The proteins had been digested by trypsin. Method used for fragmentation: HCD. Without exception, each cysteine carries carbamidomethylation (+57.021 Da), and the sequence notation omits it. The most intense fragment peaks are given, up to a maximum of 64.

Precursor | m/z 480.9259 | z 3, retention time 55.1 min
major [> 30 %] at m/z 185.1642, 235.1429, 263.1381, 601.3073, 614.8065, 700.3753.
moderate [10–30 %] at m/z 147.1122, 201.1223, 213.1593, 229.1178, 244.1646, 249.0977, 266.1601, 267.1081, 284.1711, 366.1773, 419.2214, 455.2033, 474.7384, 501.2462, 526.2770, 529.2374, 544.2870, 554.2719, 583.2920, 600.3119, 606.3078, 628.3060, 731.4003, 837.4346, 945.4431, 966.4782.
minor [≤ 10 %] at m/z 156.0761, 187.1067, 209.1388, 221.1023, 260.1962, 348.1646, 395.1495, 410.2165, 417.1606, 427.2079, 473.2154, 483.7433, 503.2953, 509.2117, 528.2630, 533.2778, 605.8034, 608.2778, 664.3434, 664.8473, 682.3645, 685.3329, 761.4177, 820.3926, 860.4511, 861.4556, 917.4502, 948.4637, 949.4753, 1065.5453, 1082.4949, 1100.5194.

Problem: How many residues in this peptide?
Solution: The peptide is 12 residues long.

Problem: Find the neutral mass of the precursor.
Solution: The expression (m/z − 1.00728) × 3 evaluates to 1439.756 Da.

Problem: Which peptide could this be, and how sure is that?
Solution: IVYVEHVGPYHK - firm, 99%

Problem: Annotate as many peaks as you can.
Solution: 147.1122 [y1], 185.1642 [a2], 201.1223 [int(VE-CO)], 213.1593 [b2], 229.1178 [int(VE)], 235.1429 [int(VY-CO)], 249.0977 [int(EH-H2O)], 263.1381 [int(VY)], 266.1601 [y2-H2O], 267.1081 [int(EH)], 284.1711 [y2], 348.1646 [int(VEH-H2O)], 366.1773 [int(VEH)], 419.2214 [y7++], 455.2033 [int(GPYH)], 474.7384 [y8-H2O++], 483.7433 [y8++], 526.2770 [y4-H2O], 529.2374 [int(YVEH)], 533.2778 [y9++], 544.2870 [y4], 601.3073 [y5], 605.8034 [y10-H2O++], 606.3078 [y10-H2O++ 13C], 614.8065 [y10++], 664.3434 [y11++], 664.8473 [y11++ 13C], 700.3753 [y6], 837.4346 [y7], 948.4637 [y8-H2O], 949.4753 [y8-H2O 13C], 966.4782 [y8], 1065.5453 [y9]